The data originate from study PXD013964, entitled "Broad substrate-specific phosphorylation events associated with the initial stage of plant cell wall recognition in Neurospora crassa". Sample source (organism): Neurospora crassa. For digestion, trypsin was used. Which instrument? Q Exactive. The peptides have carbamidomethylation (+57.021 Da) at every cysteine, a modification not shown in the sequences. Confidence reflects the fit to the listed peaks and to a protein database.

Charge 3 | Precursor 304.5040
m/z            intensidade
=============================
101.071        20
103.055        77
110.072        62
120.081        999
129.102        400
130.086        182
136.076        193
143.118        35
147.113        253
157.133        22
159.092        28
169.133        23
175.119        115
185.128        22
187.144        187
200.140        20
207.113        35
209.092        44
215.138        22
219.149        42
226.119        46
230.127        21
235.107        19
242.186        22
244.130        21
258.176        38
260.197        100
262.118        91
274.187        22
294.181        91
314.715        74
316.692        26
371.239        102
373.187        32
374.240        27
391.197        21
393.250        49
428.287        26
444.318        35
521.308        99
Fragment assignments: 120.081 -> immonium F; 129.102 -> y1-H2O; 147.113 -> y1; 130.086 -> y1-NH3; 260.197 -> y2; 521.308 -> y4; 262.118 -> int. FN; 373.187 -> b3-H2O; 374.240 -> y3; 316.692 -> y5-NH3++; 242.186 -> y2-H2O; 244.130 -> int. DK; 391.197 -> b3; 235.107 -> a2
Ranking:
#1 FDKFNLK 0.99
Modifications: none
Share of listed intensity explained: 61%
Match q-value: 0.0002
Protein match: AMP deaminase (NCU02979, F5HH09)
Organism: Neurospora crassa
Precursor neutral mass: 910.490 Da